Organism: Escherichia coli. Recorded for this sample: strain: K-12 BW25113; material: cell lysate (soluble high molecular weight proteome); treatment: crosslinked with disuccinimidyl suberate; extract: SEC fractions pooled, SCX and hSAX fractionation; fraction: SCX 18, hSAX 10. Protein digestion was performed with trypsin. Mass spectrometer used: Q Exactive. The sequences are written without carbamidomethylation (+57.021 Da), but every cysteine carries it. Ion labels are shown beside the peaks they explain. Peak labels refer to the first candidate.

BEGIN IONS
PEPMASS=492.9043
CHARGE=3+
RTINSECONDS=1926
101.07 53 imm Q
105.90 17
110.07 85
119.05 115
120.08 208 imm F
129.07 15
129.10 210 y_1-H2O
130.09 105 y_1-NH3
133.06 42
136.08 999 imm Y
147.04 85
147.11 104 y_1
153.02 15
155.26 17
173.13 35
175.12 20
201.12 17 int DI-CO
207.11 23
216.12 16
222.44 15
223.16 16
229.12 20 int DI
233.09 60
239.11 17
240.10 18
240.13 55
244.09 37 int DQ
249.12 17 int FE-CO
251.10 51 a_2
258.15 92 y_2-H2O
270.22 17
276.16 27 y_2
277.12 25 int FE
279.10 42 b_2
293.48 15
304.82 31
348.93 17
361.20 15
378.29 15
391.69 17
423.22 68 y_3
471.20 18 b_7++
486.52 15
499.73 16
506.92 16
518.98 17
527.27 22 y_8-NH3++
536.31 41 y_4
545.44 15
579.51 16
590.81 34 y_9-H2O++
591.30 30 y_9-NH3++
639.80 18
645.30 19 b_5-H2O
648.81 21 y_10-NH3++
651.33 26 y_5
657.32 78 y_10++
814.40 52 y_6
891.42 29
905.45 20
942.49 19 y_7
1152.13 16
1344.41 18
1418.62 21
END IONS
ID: YDQQKYDIFEK (prob. 99%)
Theoretical neutral mass: 1475.6933 Da
Error: -1.5 ppm
Measured neutral mass: 1475.691 Da
Stretches of unproven order: none